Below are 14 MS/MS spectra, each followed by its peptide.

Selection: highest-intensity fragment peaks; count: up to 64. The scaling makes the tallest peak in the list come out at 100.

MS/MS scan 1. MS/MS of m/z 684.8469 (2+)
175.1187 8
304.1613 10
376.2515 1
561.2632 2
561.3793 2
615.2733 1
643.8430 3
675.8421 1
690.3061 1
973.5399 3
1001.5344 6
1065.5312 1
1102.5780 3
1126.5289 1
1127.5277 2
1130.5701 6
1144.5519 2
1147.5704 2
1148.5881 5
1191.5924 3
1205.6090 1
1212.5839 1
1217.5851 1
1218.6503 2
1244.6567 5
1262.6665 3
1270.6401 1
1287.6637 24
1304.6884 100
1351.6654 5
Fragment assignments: y1 at 175.1187 | y2 at 304.1613 | y4 at 561.2632 | y5 at 690.3061 | b1 at 376.2515 | b6 at 1065.5312 | b6-CH4SO at 1001.5344 | b7-CH4SO at 1130.5701 | precursor-H2O 2+ at 675.8421
Ranking: {"(+304.21)-AM(+15.99)REQEER": "probable"}
Modifications: a TMTpro tag on the N-terminus and oxidation on M2; Neutral mass: 1367.679 Da

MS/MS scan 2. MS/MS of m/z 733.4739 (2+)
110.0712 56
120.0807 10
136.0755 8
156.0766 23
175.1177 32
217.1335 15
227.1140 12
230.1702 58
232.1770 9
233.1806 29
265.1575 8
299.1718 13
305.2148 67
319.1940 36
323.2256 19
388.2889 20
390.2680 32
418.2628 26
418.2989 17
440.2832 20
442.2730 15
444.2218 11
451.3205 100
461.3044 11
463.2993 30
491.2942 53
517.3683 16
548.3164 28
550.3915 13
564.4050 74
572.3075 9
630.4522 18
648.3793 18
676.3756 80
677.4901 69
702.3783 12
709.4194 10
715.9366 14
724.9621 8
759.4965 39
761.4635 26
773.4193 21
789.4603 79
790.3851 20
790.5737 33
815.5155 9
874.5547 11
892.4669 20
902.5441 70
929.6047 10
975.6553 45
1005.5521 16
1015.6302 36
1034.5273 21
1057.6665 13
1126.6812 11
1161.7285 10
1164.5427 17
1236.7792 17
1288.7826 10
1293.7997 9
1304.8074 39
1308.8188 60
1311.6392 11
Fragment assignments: y1 at 451.3205 | y2 at 564.4050 | y3 at 677.4901 | y4 at 790.5737 | y6 at 975.6553 | b1 at 491.2942 | b2 at 548.3164 | b3 at 676.3756 | b4 at 789.4603 | b5 at 902.5441 | b6 at 1015.6302 | a1 at 463.2993 | a3 at 648.3793 | a4 at 761.4635 | a5 at 874.5547 | precursor-NH3 2+ at 724.9621 | internal GQI at 299.1718 | intact tag at 305.2148
Ranking: {"(+304.21)-WGQIILK(+304.21)": "confident"}
Modifications: a TMTpro tag on the N-terminus and a TMTpro tag on K7; Neutral mass: 1464.933 Da

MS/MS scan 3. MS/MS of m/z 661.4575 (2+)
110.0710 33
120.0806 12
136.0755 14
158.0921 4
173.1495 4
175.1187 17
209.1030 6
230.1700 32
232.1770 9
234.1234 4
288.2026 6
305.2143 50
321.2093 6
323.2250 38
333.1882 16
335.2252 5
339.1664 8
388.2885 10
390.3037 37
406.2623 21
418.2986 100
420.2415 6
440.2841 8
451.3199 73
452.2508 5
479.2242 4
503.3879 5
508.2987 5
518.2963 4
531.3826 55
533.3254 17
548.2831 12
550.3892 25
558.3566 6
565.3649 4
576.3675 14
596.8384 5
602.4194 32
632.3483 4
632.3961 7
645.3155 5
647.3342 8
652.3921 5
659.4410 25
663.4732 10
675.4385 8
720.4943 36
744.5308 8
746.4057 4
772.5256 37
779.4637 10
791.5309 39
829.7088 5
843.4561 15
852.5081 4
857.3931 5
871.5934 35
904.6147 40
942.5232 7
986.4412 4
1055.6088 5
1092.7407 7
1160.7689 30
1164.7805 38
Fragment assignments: y1 at 451.3199 | y2 at 550.3892 | y3 at 663.4732 | y4 at 720.4943 | y5 at 791.5309 | y6 at 904.6147 | b1 at 418.2986 | b2 at 531.3826 | b3 at 602.4194 | b4 at 659.4410 | b5 at 772.5256 | b6 at 871.5934 | a1 at 390.3037 | a2 at 503.3879 | a5 at 744.5308 | intact tag at 305.2143
Ranking: {"(+304.21)-IIAGLVK(+304.21)": "confident"}
Modifications: a TMTpro tag on the N-terminus and a TMTpro tag on K7; Neutral mass: 1320.900 Da

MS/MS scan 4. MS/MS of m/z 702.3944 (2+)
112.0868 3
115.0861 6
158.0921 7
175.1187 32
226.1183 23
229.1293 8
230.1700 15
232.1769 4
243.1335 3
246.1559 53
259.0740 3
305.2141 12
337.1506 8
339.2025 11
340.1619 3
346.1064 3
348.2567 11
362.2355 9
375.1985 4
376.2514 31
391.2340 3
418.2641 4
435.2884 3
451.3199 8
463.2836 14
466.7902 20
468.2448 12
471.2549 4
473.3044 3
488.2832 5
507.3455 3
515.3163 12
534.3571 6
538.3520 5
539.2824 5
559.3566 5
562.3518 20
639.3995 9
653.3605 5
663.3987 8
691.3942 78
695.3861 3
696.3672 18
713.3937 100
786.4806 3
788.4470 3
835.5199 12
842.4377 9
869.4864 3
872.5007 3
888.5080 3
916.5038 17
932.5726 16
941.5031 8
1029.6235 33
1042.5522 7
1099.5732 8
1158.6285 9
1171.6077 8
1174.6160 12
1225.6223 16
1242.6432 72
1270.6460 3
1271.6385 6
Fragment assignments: y1 at 175.1187 | y2 at 246.1559 | y3 at 375.1985 | y4 at 488.2832 | y6 at 713.3937 | y7 at 842.4377 | y8 at 941.5031 | y8 2+ at 471.2549 | y9 at 1042.5522 | b1 at 362.2355 | b2 at 463.2836 | b3 at 562.3518 | b4 at 691.3942 | b5 at 788.4470 | b6 at 916.5038 | b8 at 1158.6285 | y1-NH3 at 158.0921 | y2-NH3 at 229.1293 | y6-H2O at 695.3861 | y6-NH3 at 696.3672 | a2 at 435.2884 | a3 at 534.3571 | a4 at 663.3987 | a6 at 888.5080 | internal PQ at 226.1183 | internal LE at 243.1335 | internal PQL at 339.2025 | internal EPQL at 468.2448 | internal PQLEA at 539.2824 | imm R-NH3 at 112.0868 | intact tag at 305.2141
Ranking: {"(+304.21)-GTVEPQLEAR": "confident"}
Modifications: a TMTpro tag on the N-terminus; Neutral mass: 1402.774 Da

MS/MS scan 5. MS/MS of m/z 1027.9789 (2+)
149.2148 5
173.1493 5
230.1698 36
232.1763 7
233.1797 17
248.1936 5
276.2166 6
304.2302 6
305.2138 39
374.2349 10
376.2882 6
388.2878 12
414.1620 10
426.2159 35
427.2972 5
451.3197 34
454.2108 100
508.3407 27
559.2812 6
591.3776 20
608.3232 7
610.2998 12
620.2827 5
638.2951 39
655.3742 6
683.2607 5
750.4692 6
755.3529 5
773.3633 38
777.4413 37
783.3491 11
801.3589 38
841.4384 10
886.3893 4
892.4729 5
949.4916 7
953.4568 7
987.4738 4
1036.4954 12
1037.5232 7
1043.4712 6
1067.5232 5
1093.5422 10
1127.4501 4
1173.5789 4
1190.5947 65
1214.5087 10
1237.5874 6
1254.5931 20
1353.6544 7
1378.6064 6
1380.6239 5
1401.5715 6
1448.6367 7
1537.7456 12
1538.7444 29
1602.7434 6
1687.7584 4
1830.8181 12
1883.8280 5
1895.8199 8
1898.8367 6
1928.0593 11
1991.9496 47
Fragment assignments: y1 at 451.3197 | y2 at 508.3407 | y3 at 655.3742 | y5 at 841.4384 | y10 at 1254.5931 | b1 at 454.2108 | b3 at 638.2951 | b4 at 801.3589 | b9 at 1214.5087 | y3-CH4SO at 591.3776 | y5-CH4SO at 777.4413 | y6-CH4SO at 892.4729 | y7-CH4SO at 949.4916 | y9-CH4SO at 1093.5422 | y10-CH4SO at 1190.5947 | y11-CH4SO at 1353.6544 | y13-CH4SO at 1537.7456 | b3-H2O at 620.2827 | b4-H2O at 783.3491 | a1 at 426.2159 | a3 at 610.2998 | a4 at 773.3633 | internal PGSGD at 414.1620 | intact tag at 305.2138
Ranking: {"[+304.2071]-C[+45.9877]PSYPGSGDGEM[+15.9949]GK[+304.2071]": "probable"}
Neutral mass: 2053.943 Da

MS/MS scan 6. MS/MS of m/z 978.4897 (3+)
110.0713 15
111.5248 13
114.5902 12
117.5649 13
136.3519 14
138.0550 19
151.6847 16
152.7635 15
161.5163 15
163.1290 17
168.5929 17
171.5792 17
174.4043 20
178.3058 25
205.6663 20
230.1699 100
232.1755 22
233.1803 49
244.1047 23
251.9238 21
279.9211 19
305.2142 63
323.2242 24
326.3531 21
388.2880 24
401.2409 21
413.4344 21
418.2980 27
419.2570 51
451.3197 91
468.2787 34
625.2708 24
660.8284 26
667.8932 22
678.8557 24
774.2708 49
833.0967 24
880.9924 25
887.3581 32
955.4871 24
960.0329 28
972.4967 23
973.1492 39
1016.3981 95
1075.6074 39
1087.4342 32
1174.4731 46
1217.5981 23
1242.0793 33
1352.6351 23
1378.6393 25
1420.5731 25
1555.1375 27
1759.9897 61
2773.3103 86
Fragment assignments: y1 at 451.3197 | y12 at 1759.9897 | b1 at 419.2570 | b3 at 625.2708 | b4 at 774.2708 | b5 at 887.3581 | b6 at 1016.3981 | b7 at 1087.4342 | b8 at 1174.4731 | b19 2+ at 1242.0793 | y6-NH3 at 1075.6074 | intact tag at 305.2142
Ranking: {"[+304.2071]-NC[+45.9877]GC[+45.9877]LEASPSLEQLREENLK[+304.2071]": "probable"}
Neutral mass: 2932.447 Da

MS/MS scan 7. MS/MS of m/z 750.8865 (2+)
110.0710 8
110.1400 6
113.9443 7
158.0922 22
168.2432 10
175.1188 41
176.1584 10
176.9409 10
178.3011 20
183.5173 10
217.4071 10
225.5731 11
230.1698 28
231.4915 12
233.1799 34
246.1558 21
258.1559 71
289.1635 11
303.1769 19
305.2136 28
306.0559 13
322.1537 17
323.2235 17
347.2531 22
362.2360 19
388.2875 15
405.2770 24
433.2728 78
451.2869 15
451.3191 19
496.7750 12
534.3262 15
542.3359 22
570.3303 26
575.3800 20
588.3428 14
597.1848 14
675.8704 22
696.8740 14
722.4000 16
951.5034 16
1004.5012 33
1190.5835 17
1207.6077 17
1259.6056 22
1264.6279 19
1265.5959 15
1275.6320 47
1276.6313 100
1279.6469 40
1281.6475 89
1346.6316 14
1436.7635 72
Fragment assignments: y1 at 175.1188 | y2 at 322.1537 | b1 at 433.2728 | b4 at 722.4000 | b6 at 951.5034 | y1-NH3 at 158.0922 | y2-CH4SO at 258.1559 | y9-CH4SO at 1004.5012 | a1 at 405.2770 | intact tag at 305.2136
Ranking: {"(+304.21)-QTSTQTVEM(+15.99)R": "confident"}
Modifications: a TMTpro tag on the N-terminus and oxidation on M9; Neutral mass: 1499.758 Da

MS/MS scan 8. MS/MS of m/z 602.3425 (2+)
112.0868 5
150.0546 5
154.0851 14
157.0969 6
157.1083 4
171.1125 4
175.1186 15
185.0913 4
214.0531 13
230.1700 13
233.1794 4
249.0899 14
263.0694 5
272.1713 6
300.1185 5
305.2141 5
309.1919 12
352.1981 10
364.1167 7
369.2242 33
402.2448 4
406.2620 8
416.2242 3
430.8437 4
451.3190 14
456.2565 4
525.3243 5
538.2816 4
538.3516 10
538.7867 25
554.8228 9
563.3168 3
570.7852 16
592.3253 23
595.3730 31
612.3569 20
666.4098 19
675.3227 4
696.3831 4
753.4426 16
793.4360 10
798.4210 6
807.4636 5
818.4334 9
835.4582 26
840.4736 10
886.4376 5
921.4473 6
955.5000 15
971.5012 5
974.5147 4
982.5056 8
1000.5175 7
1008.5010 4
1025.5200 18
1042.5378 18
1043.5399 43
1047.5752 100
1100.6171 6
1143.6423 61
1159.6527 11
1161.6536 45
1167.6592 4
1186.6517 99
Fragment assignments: y1 at 175.1186 | y2 at 272.1713 | y3 at 369.2242 | y4 at 525.3243 | y5 at 612.3569 | y7 at 798.4210 | b1 at 406.2620 | b3 at 592.3253 | b5 at 835.4582 | y1-H2O at 157.1083 | y3-NH3 at 352.1981 | b5-NH3 at 818.4334 | a5 at 807.4636 | imm R-NH3 at 112.0868 | intact tag at 305.2141
Ranking: {"(+304.21)-TGESRPPR": "confident"}
Modifications: a TMTpro tag on the N-terminus; Neutral mass: 1202.670 Da

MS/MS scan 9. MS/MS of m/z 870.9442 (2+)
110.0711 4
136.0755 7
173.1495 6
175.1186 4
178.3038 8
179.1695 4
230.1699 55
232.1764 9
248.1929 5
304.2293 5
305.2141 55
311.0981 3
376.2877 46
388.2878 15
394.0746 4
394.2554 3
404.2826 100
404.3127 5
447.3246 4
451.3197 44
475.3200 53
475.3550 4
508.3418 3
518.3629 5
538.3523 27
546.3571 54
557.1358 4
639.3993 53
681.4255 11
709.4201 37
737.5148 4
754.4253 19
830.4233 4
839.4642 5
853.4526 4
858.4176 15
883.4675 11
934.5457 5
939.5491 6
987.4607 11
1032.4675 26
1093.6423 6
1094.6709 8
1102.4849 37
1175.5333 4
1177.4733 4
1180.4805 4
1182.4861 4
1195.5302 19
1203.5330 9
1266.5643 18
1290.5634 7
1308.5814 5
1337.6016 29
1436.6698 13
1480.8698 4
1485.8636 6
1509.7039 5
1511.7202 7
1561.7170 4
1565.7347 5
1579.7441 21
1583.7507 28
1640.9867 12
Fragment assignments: y1 at 451.3197 | y2 at 538.3523 | y3 at 639.3993 | y4 at 754.4253 | y5 at 883.4675 | y6 at 1032.4675 | y7 at 1195.5302 | y8 at 1266.5643 | y9 at 1337.6016 | b1 at 404.2826 | b2 at 475.3200 | b3 at 546.3571 | b4 at 709.4201 | b5 at 858.4176 | b6 at 987.4607 | b7 at 1102.4849 | b8 at 1203.5330 | b9 at 1290.5634 | a1 at 376.2877 | a2 at 447.3246 | a3 at 518.3629 | a4 at 681.4255 | a5 at 830.4233 | a8 at 1175.5333 | internal C[+45.9877]ED at 394.0746 | internal YC[+45.9877]ED at 557.1358 | imm Y at 136.0755 | intact tag at 305.2141
Ranking: {"[+304.2071]-VAAYC[+45.9877]EDTSK[+304.2071]": "probable"}
Neutral mass: 1739.874 Da

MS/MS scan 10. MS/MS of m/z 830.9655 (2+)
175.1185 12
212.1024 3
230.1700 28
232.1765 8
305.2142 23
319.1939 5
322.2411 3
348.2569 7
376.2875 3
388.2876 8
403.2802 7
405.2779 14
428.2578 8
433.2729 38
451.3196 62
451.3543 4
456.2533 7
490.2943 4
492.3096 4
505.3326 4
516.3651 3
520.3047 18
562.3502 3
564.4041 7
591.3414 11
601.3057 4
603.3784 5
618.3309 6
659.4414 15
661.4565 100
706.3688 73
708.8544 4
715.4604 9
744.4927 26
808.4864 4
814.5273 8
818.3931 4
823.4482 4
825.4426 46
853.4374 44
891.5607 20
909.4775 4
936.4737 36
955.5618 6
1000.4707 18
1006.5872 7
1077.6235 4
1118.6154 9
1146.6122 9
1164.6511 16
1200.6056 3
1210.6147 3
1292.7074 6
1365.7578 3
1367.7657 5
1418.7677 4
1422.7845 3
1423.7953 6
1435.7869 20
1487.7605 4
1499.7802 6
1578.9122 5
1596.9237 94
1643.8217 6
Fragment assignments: y1 at 451.3196 | y2 at 564.4041 | y3 at 661.4565 | y4 at 808.4864 | y5 at 955.5618 | b1 at 433.2729 | b2 at 520.3047 | b3 at 591.3414 | b4 at 706.3688 | b5 at 853.4374 | b6 at 1000.4707 | b8 at 1210.6147 | y4-CH4SO at 744.4927 | y5-CH4SO at 891.5607 | y6-CH4SO at 1006.5872 | y7-CH4SO at 1077.6235 | y8-CH4SO at 1164.6511 | b6-CH4SO at 936.4737 | b8-CH4SO at 1146.6122 | a1 at 405.2779 | a2 at 492.3096 | a5 at 825.4426 | intact tag at 305.2142
Ranking: {"(+304.21)-QSADFM(+15.99)PLK(+304.21)": "confident"}
Modifications: a TMTpro tag on the N-terminus, oxidation on M6 and a TMTpro tag on K9; Neutral mass: 1659.916 Da

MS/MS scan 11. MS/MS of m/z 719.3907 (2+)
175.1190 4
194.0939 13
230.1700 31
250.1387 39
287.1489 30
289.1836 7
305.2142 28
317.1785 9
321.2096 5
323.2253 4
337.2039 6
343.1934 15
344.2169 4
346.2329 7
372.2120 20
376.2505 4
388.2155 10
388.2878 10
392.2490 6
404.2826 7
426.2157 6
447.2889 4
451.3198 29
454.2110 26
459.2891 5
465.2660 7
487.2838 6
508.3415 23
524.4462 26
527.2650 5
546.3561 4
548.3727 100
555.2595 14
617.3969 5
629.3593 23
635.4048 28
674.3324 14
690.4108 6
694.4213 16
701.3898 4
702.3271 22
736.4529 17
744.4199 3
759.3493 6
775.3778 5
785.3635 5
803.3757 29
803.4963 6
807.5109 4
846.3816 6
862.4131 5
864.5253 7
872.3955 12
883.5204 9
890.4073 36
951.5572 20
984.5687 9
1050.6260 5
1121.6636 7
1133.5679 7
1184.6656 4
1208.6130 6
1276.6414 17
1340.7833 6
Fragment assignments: y1 at 451.3198 | y2 at 548.3727 | y3 at 635.4048 | y4 at 736.4529 | y5 at 883.5204 | y6 at 984.5687 | b1 at 454.2110 | b2 at 555.2595 | b3 at 702.3271 | b4 at 803.3757 | b5 at 890.4073 | y3-H2O at 617.3969 | b4-H2O at 785.3635 | b5-H2O at 872.3955 | a1 at 426.2157 | a2 at 527.2650 | a3 at 674.3324 | a4 at 775.3778 | a5 at 862.4131 | intact tag at 305.2142
Ranking: {"[+304.2071]-C[+45.9877]TFTSPK[+304.2071]": "probable"}
Neutral mass: 1436.767 Da

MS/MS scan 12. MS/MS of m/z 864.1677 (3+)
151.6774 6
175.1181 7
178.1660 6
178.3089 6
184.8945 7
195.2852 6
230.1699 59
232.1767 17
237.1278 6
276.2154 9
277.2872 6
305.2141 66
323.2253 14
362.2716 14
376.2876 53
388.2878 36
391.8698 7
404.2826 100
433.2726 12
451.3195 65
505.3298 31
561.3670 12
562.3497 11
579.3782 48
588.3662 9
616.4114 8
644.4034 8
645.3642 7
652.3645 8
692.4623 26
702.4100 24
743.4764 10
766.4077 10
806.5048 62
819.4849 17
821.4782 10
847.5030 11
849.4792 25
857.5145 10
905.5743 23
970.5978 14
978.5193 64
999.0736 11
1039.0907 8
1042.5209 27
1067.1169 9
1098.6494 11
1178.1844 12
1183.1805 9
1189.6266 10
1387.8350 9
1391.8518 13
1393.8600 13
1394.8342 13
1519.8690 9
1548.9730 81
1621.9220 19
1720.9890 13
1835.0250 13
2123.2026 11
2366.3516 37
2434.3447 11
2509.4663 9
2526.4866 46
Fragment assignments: y1 at 451.3195 | y2 at 579.3782 | y3 at 692.4623 | y4 at 806.5048 | y5 at 905.5743 | y8 at 1548.9730 | b1 at 404.2826 | b2 at 505.3298 | b3 at 652.3645 | b4 at 766.4077 | b6 at 1042.5209 | y2-H2O at 561.3670 | y2-NH3 at 562.3497 | y13-CH4SO at 2123.2026 | b3-CH4SO at 588.3662 | b4-CH4SO at 702.4100 | b5-CH4SO at 849.4792 | b6-CH4SO at 978.5193 | b9-CH4SO at 1621.9220 | b10-CH4SO at 1720.9890 | b11-CH4SO at 1835.0250 | a1 at 376.2876 | internal PNK(+304.21) at 644.4034 | internal PNK(+304.21)V at 743.4764 | internal PNK(+304.21)VN at 857.5145 | internal PNK(+304.21)VNI at 970.5978 | intact tag at 305.2141
Ranking: {"(+304.21)-VTM(+15.99)NFEPNK(+304.21)VNIQK(+304.21)": "confident"}
Modifications: a TMTpro tag on the N-terminus, oxidation on M3, a TMTpro tag on K9 and a TMTpro tag on K14; Neutral mass: 2589.481 Da

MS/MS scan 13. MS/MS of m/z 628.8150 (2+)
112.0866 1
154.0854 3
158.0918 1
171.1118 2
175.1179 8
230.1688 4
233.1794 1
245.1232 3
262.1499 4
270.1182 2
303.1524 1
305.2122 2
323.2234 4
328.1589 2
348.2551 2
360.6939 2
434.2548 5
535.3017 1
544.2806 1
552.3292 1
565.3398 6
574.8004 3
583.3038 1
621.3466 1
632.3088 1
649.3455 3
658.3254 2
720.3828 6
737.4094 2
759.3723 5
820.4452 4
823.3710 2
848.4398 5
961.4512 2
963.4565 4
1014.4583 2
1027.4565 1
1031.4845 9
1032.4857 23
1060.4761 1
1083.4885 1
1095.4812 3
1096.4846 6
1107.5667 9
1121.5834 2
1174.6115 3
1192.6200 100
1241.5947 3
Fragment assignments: y1 at 175.1179 | y2 at 262.1499 | y7 at 823.3710 | b1 at 434.2548 | b2 at 535.3017 | b3 at 649.3455 | b4 at 720.3828 | b5 at 848.4398 | y1-NH3 at 158.0918 | y2-NH3 at 245.1232 | y5-CH4SO at 544.2806 | y6-CH4SO at 658.3254 | y7-CH4SO at 759.3723 | a3 at 621.3466 | a5 at 820.4452 | imm R-NH3 at 112.0866 | intact tag at 305.2122
Ranking: {"(+304.21)-ETNAQM(+15.99)SR": "confident"}
Modifications: a TMTpro tag on the N-terminus and oxidation on M6; Neutral mass: 1255.615 Da

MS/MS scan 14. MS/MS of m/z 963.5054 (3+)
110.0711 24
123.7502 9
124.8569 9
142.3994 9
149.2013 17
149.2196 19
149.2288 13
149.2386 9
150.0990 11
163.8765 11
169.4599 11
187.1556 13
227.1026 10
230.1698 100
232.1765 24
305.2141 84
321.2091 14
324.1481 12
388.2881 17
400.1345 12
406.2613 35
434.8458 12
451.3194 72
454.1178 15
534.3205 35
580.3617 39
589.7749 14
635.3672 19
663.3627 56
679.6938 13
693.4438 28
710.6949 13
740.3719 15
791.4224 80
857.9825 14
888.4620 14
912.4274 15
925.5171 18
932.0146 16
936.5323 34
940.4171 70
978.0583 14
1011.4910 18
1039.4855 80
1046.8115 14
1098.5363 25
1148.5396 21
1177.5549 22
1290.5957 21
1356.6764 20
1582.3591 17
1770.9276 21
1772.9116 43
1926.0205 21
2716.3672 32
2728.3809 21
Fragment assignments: y1 at 451.3194 | y2 at 580.3617 | y3 at 693.4438 | y5 at 936.5323 | y10 2+ at 925.5171 | b1 at 406.2613 | b2 at 534.3205 | b3 at 663.3627 | b4 at 791.4224 | b5 at 940.4171 | b6 at 1039.4855 | b8 at 1290.5957 | b13 2+ at 1098.5363 | a3 at 635.3672 | a5 at 912.4274 | a6 at 1011.4910 | imm H at 110.0711 | intact tag at 305.2141
Ranking: {"[+304.2071]-TQEQC[+45.9877]VHNETK[+304.2071]NELEK[+304.2071]": "probable"}
Neutral mass: 2887.494 Da

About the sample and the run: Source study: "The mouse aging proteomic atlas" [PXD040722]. Sample from Mus musculus. The proteins underwent trypsin digestion. Acquired on Orbitrap Fusion Lumos.